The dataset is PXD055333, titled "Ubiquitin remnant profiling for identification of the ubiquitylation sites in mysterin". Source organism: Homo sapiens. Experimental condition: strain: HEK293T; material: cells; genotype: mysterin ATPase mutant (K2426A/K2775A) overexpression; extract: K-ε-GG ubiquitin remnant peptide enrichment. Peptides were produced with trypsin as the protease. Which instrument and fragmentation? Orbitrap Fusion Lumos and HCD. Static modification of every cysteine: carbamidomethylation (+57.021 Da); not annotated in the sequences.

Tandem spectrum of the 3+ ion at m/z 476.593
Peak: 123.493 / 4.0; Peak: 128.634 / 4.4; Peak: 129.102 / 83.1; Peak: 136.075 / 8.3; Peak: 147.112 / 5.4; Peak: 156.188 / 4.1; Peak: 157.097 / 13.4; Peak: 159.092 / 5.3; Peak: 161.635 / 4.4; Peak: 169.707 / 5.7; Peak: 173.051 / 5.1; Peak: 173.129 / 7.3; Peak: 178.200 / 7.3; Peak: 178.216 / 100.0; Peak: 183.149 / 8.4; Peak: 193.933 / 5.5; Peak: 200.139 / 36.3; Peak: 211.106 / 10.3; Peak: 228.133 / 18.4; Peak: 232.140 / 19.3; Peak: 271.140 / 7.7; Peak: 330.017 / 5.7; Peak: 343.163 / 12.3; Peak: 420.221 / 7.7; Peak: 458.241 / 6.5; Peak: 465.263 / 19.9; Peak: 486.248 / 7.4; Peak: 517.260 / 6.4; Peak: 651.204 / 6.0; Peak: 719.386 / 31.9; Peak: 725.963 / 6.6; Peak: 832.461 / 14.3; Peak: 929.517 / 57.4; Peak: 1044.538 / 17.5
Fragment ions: 129.102 (a2); 929.517 (y7); 200.139 (int NL-CO); 719.386 (y5); 465.263 (y7++); 228.133 (int NL); 1044.538 (y8); 832.461 (y6); 157.097 (b2); 343.163 (int NLD); 271.140 (b3); 420.221 (y3); 486.248 (int GK[GG]W); 147.112 (y1); 159.092 (immonium W)
Rank 1: GVNLDPLGK[GG]WSK - 99%
PTMs: a diglycine remnant of ubiquitin on K9; Calculated monoisotopic mass: 1426.7569 Da; Share of listed intensity explained: 60%; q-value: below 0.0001; Taxon: Homo sapiens; Precursor neutral mass: 1426.757 Da; Stretches of unproven order: G1-V2, G8-K9, W10-S11